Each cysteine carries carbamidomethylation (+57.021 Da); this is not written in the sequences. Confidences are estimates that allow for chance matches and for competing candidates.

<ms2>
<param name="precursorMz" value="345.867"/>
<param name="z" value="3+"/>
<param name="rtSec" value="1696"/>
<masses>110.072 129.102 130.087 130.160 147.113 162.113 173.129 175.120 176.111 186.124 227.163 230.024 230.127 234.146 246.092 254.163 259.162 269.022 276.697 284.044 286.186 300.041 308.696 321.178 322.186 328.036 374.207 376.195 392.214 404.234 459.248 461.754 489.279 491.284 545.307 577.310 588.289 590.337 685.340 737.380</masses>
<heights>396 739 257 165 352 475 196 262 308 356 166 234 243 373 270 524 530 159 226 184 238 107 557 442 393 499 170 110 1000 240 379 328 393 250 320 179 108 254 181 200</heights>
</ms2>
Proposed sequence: LGKM(ox)VVASSK (prob. 99%)
PTMs: oxidation on M4
Monoisotopic mass: 1034.5794 Da
Share of listed intensity explained: 35%
Bonds covered: 7 of 9
Source protein: C-1-tetrahydrofolate synthase, cytoplasmic (MTHFD1, P11586)
Organism: Homo sapiens
Neutral mass: 1034.579 Da
Residues whose order the peaks leave open: G2-K3, M4-V5
Peak annotations:
y1-H2O: 129.102
y1-NH3: 130.087
y1: 147.113
y2: 234.146
y3: 321.178
y4-H2O: 374.207
y4: 392.214
y9²⁺: 461.754
y5: 491.284
b5: 545.307
y7: 737.380

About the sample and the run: Organism of origin: Homo sapiens. Sample details: method: Q Exactive, LC-MS/MS. Digest: trypsin. The fragmentation method was HCD.